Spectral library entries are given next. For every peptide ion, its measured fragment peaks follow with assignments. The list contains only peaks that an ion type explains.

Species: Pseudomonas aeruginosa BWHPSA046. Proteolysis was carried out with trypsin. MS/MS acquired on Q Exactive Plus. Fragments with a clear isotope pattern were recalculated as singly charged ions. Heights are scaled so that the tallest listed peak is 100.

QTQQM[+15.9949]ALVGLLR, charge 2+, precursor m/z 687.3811
101.0717;64 a1
175.1190;100 y1
212.1034;28 b2-H2O
230.1143;27 b2
458.3067;65 y4
557.3761;59 y5
741.5007;28 y7
824.5311;34 y8-CH4SO
888.5327;30 y8
1016.5948;39 y9
Probability correct: 0.99

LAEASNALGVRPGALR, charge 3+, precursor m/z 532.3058
112.0871;2 immonium R-NH3
127.0863;5 internal PG-CO
129.1024;6 internal GV-CO
141.0659;15 internal AS-H2O
155.0818;2 internal PG
157.0975;2 internal GV
157.1335;19 a2
158.0921;2 y1-NH3
159.0766;8 internal AS
173.0927;3 internal AE-CO
175.1190;20 y1
185.1284;19 b2
201.0863;4 internal AE
202.0831;2 internal SN
226.1192;6 internal PGA
272.1223;3 internal AEA
314.1711;2 b3
513.3101;3 y5
696.8903;8 y14-H2O++
732.4058;2 y15-H2O++
808.4747;3 y8-NH3
825.5067;9 y8
938.5873;7 y9
1009.6246;6 y10
1123.6708;9 y11
1210.7017;37 y12
1281.7382;62 y13
1410.7809;100 y14
1481.8195;64 y15
Probability correct: 0.98

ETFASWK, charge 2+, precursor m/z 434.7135
74.0607;7 immonium T
84.0448;10 immonium E-H2O
84.0812;9 immonium K-NH3
102.0552;8 a1
120.0808;100 immonium F
129.1022;59 y1-H2O
130.0863;8 y1-NH3
147.1126;18 y1
159.0913;16 immonium W
203.1022;7 a2
213.0860;9 b2-H2O
231.0966;2 b2
333.1907;15 y2
360.1549;7 b3-H2O
378.1676;5 b3
420.2238;36 y3
473.2502;6 y4-H2O
491.2600;45 y4
638.3279;35 y5
739.3720;3 y6
Probability correct: 0.99

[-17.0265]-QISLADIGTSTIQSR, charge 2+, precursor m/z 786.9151
173.1285;8 internal IS-CO
175.1190;8 y1
185.1295;2 internal LA
201.1235;9 internal IS
262.1512;6 y2
300.1553;7 internal LAD
312.1566;6 b3
387.1887;11 internal SLAD
390.2104;9 y3
397.2452;17 a4
407.2288;13 b4-H2O
425.2392;33 b4
496.2774;24 b5
503.2951;5 y4
604.3417;6 y5
611.3038;17 b6
691.3745;11 y6
724.3832;2 b7
792.4213;12 y7
831.4299;11 y8-H2O
849.4422;100 y8
962.5276;25 y9
1059.5450;4 y10-H2O
1077.5509;38 y10
1148.5889;22 y11
Probability correct: 0.99

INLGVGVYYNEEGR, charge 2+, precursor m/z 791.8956
136.0753;20 immonium Y
175.1188;13 y1
200.1396;8 a2
211.1077;7 b2-NH3
228.1338;43 b2
232.1411;6 y2
270.1804;3 internal LGV
285.1565;7 internal NLG
313.1860;3 internal GVGV
341.2176;4 b3
384.2256;5 internal NLGV
398.2406;6 b4
490.2272;3 y4
604.2667;4 y5
767.3282;12 y6
930.3919;37 y7
1029.4648;8 y8
1086.4836;100 y9
1185.5524;9 y10
1242.5739;45 y11
1355.6544;10 y12
Probability correct: 0.99